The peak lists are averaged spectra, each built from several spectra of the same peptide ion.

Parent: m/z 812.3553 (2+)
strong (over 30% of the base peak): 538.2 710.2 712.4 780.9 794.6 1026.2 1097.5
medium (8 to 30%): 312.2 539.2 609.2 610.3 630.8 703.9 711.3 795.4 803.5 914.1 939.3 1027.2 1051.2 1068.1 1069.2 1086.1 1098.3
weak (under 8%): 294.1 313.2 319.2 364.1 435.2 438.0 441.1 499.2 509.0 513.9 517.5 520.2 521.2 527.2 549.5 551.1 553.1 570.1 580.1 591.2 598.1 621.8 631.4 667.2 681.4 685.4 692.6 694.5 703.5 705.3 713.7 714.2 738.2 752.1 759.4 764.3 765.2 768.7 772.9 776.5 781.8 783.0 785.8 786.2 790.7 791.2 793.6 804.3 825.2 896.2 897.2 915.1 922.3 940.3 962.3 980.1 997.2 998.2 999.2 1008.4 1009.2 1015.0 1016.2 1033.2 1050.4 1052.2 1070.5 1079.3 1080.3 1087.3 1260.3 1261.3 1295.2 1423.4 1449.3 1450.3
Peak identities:
312.2 → y2 +HR
441.1 → y3 +E
538.2 → y4 +P
609.2 → y5 +A
710.2 → y6 +T
825.2 → y7 +D
939.3 → y8 +N
1026.2 → y9 +S
1097.5 → y10 +A
1260.3 → y11 +Y
630.8 → y11^2
1423.4 → y12 +Y
712.4 → y12^2
364.1 → b3 +AEY
527.2 → b4 +Y
598.1 → b5 +A
914.1 → b8 +SND
1086.1 → b10 +TA
294.1 → y2-H2O
520.2 → y4-H2O
521.2 → y4-NH3
591.2 → y5-H2O
922.3 → y8-NH3
1008.4 → y9-H2O
1079.3 → y10-H2O
509.0 → b4-H2O
580.1 → b5-H2O
667.2 → b6-H2O
896.2 → b8-H2O
897.2 → b8-NH3
997.2 → b9-H2O
998.2 → b9-NH3
1069.2 → b10-NH3
499.2 → a4
570.1 → a5
803.5 → prec-H2O^2
539.2 → y4 iso1
711.3 → y6 iso1
915.1 → b8 iso1
940.3 → y8 iso1
999.2 → b9-NH3 iso1
1027.2 → y9 iso1
1098.3 → y10 iso1
1261.3 → y11 iso1
Best candidate: AEYYASNDTAPEHR
ID confidence: 99%
Formula: C69H98N20O26 | Share of listed intensity explained: 59% | Cleavages seen: 11 of 13 | Taxon: Escherichia coli | Residues whose order the peaks leave open: A1-E2, H13-R14

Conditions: The analysed material came from Escherichia coli. Fragmentation mode: CID. The fragment scans are low resolution (about ±0.5 m/z).